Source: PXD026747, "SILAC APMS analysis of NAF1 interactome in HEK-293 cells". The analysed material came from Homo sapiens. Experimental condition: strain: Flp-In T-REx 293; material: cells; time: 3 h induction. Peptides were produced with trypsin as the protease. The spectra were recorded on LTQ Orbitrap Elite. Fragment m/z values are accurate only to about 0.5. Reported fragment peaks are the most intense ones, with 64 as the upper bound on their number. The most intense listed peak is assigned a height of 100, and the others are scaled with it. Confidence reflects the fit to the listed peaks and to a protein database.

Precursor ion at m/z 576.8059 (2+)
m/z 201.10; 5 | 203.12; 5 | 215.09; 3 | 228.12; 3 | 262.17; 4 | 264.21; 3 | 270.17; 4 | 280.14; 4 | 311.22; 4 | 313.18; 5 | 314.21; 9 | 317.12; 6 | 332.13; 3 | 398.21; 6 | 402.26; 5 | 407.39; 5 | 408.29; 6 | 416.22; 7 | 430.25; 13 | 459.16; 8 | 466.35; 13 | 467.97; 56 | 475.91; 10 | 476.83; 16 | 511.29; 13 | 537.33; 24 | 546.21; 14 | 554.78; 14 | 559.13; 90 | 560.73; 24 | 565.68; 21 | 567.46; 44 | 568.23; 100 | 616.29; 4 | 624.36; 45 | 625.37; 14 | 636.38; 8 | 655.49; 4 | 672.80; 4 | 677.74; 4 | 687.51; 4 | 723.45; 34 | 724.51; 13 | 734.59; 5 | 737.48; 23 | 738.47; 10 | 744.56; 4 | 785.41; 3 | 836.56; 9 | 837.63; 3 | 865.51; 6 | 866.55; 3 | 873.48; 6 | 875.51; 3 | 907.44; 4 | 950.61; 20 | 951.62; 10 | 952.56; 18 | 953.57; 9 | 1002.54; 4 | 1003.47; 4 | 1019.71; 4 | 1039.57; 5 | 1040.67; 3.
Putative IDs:
#1 LSSQISAGEEK(+4.03) [near certain, 99%]
Chemical formula: C47H77[2H]4N13O20
Theoretical neutral mass: 1151.5972 Da
Precursor mass error: +0.1 ppm
Share of listed intensity explained: 49%
Protein match: Protein LYRIC (MTDH, Q86UE4)
Location: 293-303
Organism: Homo sapiens
Measured neutral mass: 1151.597 Da
Marked peaks: y2 280.14; y4 466.35; y5 537.33; y6 624.36; y7 737.48; y8 865.51; y9 952.56; y9++ 476.83; y10 1039.57; b2 201.10; b4 416.22; b6 616.29; b7 687.51; b8 744.56; b9 873.48; b10 1002.54; y2-H2O 262.17; y9-H2O++ 467.97; b3-H2O 270.17; b4-H2O 398.21; b5-H2O or y10-H2O++ 511.29; prec-H2O++ 568.23; y6 13C 625.37; y7 13C 738.47; y8 13C 866.55; y9 13C 953.57; y10 13C 1040.67